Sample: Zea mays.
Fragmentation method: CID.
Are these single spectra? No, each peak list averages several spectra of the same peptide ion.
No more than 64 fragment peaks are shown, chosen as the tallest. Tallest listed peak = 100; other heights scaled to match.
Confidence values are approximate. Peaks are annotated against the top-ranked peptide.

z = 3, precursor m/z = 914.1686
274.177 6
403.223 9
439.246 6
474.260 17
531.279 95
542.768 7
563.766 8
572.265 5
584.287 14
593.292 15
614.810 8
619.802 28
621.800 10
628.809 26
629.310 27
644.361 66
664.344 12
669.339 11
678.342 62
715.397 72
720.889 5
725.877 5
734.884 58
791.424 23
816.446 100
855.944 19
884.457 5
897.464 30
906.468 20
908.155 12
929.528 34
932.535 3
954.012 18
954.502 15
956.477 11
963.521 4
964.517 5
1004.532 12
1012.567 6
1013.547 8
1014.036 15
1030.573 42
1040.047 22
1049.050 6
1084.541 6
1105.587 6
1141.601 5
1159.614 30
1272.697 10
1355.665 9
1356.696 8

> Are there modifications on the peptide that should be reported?
Yes, it carries oxidation on M7.

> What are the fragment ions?
y8 = 816.446; y5 = 531.279; y7 = 715.397; y6 = 644.361; b13++ = 678.342; b14++ = 734.884; y10 = 1030.573; y9 = 929.528; b17-H2O++ = 897.464; y11 = 1159.614; b12-H2O++ = 619.802; b12++ isotope = 629.310; b12++ = 628.809; b15++ = 791.424; b20-H2O++ = 1040.047; b17++ = 906.468; b16++ = 855.944; b18-H2O++ = 954.012; y4 = 474.260; b18-NH3++ = 954.502; b11++ = 593.292; b11-H2O++ = 584.287; b19-H2O++ = 1004.532; prec-H2O+++ = 908.155; b13-H2O++ = 669.339; b9 = 956.477; y12 = 1272.697; y3 = 403.223; b10++ = 542.768; b21++ = 1105.587; y10-H2O = 1012.567; b20++ = 1049.050; b14-H2O++ = 725.877; y11-H2O = 1141.601

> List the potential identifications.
{"ISGSLHM[Oxidation]TIQTAVLIETLTALGAEVR": "confident, 99%"}

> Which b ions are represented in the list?
b9, b10, b11, b12, b13, b14, b15, b16, b17, b20 and b21.

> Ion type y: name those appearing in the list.
y3, y4, y5, y6, y7, y8, y9, y10, y11 and y12.

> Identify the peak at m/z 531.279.
m/z 531.279, ion y5, the last 5 residues (GAEVR), charge 1+.

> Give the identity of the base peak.
Ion y8 is the peak at m/z 816.446: the last 8 residues (TALGAEVR), charge 1+.